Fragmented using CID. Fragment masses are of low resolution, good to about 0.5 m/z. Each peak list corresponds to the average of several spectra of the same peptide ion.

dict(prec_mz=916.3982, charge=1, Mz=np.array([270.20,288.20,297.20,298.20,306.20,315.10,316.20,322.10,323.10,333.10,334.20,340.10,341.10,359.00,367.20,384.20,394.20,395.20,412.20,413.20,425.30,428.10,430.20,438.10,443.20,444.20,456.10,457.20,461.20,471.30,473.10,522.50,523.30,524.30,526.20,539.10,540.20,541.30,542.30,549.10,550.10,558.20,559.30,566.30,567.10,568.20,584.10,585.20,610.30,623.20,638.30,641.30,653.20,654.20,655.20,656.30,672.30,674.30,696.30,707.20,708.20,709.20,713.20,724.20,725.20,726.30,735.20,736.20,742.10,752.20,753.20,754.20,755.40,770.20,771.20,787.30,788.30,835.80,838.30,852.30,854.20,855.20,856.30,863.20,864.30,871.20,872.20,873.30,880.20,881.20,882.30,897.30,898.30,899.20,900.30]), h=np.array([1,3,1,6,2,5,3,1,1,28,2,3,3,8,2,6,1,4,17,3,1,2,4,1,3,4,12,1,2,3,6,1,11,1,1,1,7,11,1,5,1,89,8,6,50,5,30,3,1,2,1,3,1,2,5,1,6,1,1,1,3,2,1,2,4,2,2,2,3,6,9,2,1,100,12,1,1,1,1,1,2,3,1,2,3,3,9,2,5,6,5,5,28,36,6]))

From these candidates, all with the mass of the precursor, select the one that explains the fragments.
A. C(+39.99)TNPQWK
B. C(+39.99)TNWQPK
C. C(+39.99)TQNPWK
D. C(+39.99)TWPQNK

C(+39.99)TNPQWK, candidate A.

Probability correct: 0.99
Fragment matches:
770.20 b6
558.20 y4
567.10 b5-NH3
899.20 precursor-NH3
584.10 b5
898.30 precursor-H2O
333.10 y2
771.20 b6 isotope
456.10 b4
753.20 b6-NH3
559.30 y4 isotope
568.20 b5-NH3 isotope
585.20 b5 isotope
754.20 b6-NH3 isotope
457.20 b4 isotope